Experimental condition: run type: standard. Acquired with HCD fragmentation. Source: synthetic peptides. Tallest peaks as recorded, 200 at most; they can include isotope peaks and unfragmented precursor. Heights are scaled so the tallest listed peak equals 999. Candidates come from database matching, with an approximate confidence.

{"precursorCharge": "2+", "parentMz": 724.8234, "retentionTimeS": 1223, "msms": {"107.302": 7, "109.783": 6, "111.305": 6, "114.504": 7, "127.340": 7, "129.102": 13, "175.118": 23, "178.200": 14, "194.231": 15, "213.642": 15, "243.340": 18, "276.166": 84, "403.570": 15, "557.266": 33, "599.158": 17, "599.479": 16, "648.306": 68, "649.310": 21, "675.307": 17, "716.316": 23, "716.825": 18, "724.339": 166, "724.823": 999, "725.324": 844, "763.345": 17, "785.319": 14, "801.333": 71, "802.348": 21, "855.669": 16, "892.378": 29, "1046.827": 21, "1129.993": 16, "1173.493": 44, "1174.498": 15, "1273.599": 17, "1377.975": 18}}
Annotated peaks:
- y1 +R, 175.12
- y2 +T, 276.17
- y5 +GWE, 648.31
- y6 +D, 763.35
- y7 +E, 892.38
- b5, 557.27
- b7 +ED, 801.33
- b10 +GWE, 1173.49
- a2, 129.10
- p-NH3^2+, 716.32
- p^2+, 724.82
- y5 13C, 649.31
- p-NH3^2+ 13C, 716.83
- p^2+ 13C, 725.32
- b10 13C, 1174.50
Best candidate: VGREDEDGWETR
Probability: 0.90
Modified residues: none
Monoisotopic mass: 1447.6328 Da
Error: -0.4 ppm
Measured neutral mass: 1447.632 Da
Order taken from the database: V1-D5, G8-E10